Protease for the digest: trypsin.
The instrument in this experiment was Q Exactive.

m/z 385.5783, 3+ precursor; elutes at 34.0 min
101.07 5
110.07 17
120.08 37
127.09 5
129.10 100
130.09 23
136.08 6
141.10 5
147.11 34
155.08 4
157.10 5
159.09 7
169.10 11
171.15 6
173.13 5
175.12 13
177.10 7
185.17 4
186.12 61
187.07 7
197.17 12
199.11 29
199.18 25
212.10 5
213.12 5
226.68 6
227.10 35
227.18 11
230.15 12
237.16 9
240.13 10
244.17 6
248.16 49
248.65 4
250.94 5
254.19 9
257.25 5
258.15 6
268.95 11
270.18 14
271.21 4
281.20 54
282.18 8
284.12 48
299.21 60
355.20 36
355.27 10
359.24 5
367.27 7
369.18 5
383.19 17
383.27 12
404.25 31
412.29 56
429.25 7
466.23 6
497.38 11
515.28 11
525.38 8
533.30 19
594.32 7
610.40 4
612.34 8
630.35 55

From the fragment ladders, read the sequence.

The precursor is at m/z 385.5783, its charge is 3+, and its neutral mass is 1153.713 Da.

y ions in order from the C-terminus, measured from water plus a proton (19.018):
y1 147.11: +128.09 = K
y2 248.16: +101.05 = T
y ion 404.25: +156.09 = a gap that may be R, or G + V (this step gives no order)
y ion 533.30: +129.05 = E
y ion 630.35: +97.05 = P
From the final y ion to the whole peptide (MH+): 524.37 = a gap of unknown composition

From a start of one proton (1.007), the b ions read from the N-terminal end:
b2 186.12: +185.11 = a gap that may be G + K (this step gives no order)
b3 299.21: +113.09 = L/I
b4 412.29: +113.08 = L/I
b5 525.38: +113.09 = L/I

That gives (185.11 Da)LLLPE(156.09 Da)TK; these steps do not settle the rest. Mass does not tell L from I, so L stands for either.

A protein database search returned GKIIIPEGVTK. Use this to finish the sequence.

Gap 185.11 -> GK (185.116)
Gap 156.09 -> GV (156.090)
Calculated mass 1153.707 Da; observed 1153.713 Da.

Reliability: confident
Peaks accounted for: y1-H2O (129.10), b2 (186.12), b3 (299.21), b4 (412.29), y6 (630.35), b3-H2O (281.20), y2 (248.16), internal PEG (284.12), internal PE (227.10), y1 (147.11), y4 (404.25), internal PE-CO (199.11), internal II-CO (199.18), y1-NH3 (130.09), y5 (533.30), internal PEGV (383.19), y2-H2O (230.15), y5-H2O (515.28), a5 (497.38), internal II (227.18), b2-NH3 (169.10), internal KII (355.27), b5-H2O(2+) (254.19), y6-H2O (612.34), b5 (525.38), b3-NH3 (282.18), internal EG (187.07), y5-H2O(2+) (258.15), internal GV (157.10), b3-H2O(2+) (141.10), a3 (271.21)